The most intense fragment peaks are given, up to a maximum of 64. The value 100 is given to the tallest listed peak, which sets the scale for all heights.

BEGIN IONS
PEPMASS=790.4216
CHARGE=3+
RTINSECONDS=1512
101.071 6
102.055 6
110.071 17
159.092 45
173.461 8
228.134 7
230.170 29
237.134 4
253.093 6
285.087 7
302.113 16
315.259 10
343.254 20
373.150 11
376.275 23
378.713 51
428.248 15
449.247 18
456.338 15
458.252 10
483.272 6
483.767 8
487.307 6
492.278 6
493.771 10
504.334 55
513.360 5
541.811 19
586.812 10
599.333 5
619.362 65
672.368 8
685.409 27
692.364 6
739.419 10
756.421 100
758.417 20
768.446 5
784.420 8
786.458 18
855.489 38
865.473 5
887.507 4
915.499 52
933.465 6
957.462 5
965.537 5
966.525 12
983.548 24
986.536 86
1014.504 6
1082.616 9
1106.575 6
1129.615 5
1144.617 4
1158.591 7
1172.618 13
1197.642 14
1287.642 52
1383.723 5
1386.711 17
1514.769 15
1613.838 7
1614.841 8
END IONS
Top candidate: (+229.16)-IIGGDTEAWDVQVHDQK(+229.16)
Estimated probability: 99%
Close rivals: -
Mods: a TMT 6/10/11-plex tag on the N-terminus and a TMT 6/10/11-plex tag on K17
Theoretical neutral mass: 2368.2429 Da
Share of listed intensity explained: 88%
Bonds covered: 15 of 16
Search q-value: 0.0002
From protein: RIB43A-like with coiled-coils protein 2 (RIBC2, Q9H4K1)
Position in protein: 41-57
Protein's organism: Homo sapiens
Precursor neutral mass: 2368.243 Da
Fragment annotation: 101.071 [Q immonium], 102.055 [E immonium], 110.071 [H immonium], 159.092 [W immonium], 228.134 [internal VQ], 230.170 [tag ion], 237.134 [internal VH], 253.093 [internal HD], 302.113 [internal WD], 315.259 [a1], 343.254 [b1], 373.150 [internal AWD], 376.275 [y1], 378.713 [y4++], 428.248 [y5++], 456.338 [b2], 483.272 [y6-H2O++], 483.767 [y6-NH3++], 487.307 [y2-NH3], 492.278 [y6++], 504.334 [y2], 513.360 [b3], 541.811 [y7++], 619.362 [y3], 685.409 [b5], 692.364 [y9++], 756.421 [y4], 768.446 [b6-H2O], 784.420 [parent-H2O+++], 786.458 [b6], 855.489 [y5], 887.507 [a7], 915.499 [b7], 933.465 [b15++], 957.462 [y15++], 965.537 [y6-H2O], 966.525 [y6-NH3], 983.548 [y6], 986.536 [b8], 1082.616 [y7], 1144.617 [a9], 1172.618 [b9], 1197.642 [y8], 1287.642 [b10], 1383.723 [y9], 1386.711 [b11], 1514.769 [b12], 1613.838 [b13], 1614.841 [b13 M+1]

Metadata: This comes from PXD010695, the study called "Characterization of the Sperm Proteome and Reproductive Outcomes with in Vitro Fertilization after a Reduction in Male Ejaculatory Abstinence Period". organism=Homo sapiens. Experimental condition: material: sperm from semen; clinical group: normal. Enzymatic digestion was performed using trypsin. Instrument: Orbitrap Fusion (fragmentation by HCD).